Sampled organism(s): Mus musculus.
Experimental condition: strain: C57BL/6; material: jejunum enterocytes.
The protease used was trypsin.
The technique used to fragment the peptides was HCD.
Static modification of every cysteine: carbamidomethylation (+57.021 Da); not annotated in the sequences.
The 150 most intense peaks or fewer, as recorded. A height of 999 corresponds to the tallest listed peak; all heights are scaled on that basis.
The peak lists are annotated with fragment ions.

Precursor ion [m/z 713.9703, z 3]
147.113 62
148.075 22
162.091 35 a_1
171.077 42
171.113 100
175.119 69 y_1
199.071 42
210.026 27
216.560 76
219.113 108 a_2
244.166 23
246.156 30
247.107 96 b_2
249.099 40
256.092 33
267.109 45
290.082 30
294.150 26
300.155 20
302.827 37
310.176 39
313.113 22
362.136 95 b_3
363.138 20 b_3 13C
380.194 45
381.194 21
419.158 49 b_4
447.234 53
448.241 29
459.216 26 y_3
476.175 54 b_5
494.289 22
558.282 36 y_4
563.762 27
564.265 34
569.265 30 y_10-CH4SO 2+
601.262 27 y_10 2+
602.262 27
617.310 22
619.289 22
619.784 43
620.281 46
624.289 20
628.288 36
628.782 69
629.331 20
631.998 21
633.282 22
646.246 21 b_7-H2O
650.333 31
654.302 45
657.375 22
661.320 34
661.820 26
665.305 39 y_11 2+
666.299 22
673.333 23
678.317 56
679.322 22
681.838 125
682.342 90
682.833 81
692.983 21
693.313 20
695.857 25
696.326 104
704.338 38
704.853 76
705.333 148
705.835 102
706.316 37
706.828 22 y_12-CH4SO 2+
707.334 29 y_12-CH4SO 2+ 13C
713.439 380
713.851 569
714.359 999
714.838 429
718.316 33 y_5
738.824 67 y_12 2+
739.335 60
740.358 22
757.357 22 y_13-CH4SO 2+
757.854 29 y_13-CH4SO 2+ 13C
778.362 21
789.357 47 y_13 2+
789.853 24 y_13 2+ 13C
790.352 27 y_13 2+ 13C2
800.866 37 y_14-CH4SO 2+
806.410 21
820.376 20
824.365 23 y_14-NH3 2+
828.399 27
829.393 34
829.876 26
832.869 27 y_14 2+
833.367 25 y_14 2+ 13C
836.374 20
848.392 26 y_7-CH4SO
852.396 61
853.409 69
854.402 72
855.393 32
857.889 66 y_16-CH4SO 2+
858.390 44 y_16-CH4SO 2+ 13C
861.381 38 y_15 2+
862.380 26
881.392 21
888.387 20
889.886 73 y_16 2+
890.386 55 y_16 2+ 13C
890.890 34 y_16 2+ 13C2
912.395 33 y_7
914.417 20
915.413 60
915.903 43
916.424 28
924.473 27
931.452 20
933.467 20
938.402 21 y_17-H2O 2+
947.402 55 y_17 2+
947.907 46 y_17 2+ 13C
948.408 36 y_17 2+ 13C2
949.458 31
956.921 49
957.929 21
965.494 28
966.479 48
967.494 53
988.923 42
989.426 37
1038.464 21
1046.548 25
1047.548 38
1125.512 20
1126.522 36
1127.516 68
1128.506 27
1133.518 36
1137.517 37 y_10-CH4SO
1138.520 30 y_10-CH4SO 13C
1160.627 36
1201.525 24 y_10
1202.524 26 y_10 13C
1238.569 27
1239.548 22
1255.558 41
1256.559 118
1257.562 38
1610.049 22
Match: [Delta:H(2)C(2)]-YGDGGSTFQSTTGHCVHM[Oxidation]R (prob. 0.70) / another sequence or form (prob. 0.30)
Observed mass: 2138.889 Da